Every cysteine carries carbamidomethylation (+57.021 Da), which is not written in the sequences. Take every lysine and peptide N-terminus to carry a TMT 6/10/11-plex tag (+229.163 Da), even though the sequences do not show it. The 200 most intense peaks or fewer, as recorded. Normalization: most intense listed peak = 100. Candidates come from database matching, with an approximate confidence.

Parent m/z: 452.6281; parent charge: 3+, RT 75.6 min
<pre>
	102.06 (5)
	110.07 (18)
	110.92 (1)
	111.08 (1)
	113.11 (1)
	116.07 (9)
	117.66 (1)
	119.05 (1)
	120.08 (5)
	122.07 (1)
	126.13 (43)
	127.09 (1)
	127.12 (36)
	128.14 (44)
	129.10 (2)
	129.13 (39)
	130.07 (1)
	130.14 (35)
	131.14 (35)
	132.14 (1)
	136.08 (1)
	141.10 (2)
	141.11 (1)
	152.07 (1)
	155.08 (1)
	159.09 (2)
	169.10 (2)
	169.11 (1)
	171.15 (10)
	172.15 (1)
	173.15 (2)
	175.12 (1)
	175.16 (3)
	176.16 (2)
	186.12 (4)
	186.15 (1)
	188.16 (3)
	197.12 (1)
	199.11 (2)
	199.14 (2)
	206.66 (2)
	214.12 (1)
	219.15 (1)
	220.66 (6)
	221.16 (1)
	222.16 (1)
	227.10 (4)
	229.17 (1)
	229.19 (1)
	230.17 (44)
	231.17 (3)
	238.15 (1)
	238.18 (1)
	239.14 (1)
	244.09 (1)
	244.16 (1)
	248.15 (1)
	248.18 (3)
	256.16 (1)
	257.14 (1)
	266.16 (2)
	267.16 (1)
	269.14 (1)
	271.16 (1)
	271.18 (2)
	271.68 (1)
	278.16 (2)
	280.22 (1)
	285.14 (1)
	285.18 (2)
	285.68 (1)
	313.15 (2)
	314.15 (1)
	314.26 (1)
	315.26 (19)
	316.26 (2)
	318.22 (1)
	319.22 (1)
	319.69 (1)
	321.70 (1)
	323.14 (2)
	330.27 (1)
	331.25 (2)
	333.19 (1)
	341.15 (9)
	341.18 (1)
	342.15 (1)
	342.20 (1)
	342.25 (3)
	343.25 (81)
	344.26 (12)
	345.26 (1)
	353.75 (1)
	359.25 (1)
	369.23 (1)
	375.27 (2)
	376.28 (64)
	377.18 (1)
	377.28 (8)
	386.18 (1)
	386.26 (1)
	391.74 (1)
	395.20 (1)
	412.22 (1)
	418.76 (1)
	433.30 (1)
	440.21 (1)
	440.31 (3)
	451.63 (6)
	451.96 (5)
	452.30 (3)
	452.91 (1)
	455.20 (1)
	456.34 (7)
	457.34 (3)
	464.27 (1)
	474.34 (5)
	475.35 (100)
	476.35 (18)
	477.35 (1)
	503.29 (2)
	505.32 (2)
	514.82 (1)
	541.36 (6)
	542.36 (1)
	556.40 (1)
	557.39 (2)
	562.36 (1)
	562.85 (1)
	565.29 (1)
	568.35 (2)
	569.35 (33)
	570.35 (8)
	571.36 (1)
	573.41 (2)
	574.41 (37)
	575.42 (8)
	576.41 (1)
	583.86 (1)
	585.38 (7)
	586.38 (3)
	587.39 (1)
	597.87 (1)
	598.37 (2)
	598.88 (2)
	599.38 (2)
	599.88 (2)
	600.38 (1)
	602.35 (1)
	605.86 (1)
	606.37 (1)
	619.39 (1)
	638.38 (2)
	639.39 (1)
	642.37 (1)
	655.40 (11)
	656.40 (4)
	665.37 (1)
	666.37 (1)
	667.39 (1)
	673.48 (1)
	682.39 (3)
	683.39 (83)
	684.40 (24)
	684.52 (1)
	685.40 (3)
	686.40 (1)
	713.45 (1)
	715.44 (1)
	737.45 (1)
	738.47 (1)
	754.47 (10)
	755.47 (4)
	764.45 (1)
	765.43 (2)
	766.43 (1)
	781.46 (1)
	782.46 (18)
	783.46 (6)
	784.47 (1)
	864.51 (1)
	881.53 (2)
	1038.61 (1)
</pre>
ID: LPENVVVK 0.99
PTMs: only the fixed ones; Calculated monoisotopic mass: 1354.8590 Da; Precursor error: +2.6 ppm; Bond coverage: 7 of 7; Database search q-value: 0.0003; Precursor neutral mass: 1354.862 Da; Stretches of unproven order: none
Peak annotations: 376.28 y1, 475.35 y2, 238.18 y2^2+, 574.41 y3, 673.48 y4, 343.25 b1, 440.31 b2, 569.35 b3, 683.39 b4, 782.46 b5, 881.53 b6, 359.25 y1-17, 556.40 y3-18, 557.39 y3-17, 666.37 b4-17, 764.45 b5-18, 765.43 b5-17, 864.51 b6-17, 315.26 a1, 541.36 a3, 655.40 a4, 754.47 a5, 171.15 int. VV-28, 186.12 int. NV-28, 199.11 int. PE-28, 199.14 int. VV, 214.12 int. NV, 227.10 int. PE, 244.09 int. EN, 323.14 int. PEN-18, 341.15 int. PEN, 440.21 int. PENV, 102.06 imm(E), 230.17 tag ion, 126.13 reporter, 127.12 reporter, 128.14 reporter, 129.13 reporter, 130.14 reporter, 131.14 reporter, 132.14 reporter isotope, 172.15 int. VV-28 isotope, 231.17 tag ion isotope, 316.26 a1 isotope, 342.15 int. PEN isotope, 344.26 b1 isotope, 345.26 b1 2nd isotope, 377.28 y1 isotope, 476.35 y2 isotope, 477.35 y2 2nd isotope, 542.36 a3 isotope, 570.35 b3 isotope, 571.36 b3 2nd isotope, 575.42 y3 isotope, 656.40 a4 isotope, 684.40 b4 isotope, 685.40 b4 2nd isotope, 686.40 b4 3rd isotope, 755.47 a5 isotope, 766.43 b5-17 isotope, 783.46 b5 isotope, 784.47 b5 2nd isotope

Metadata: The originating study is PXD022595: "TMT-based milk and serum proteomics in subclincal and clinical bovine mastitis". The sample was prepared from Bos taurus. The sample: material: serum. The sample was digested using trypsin. What were the spectra measured on? Q Exactive.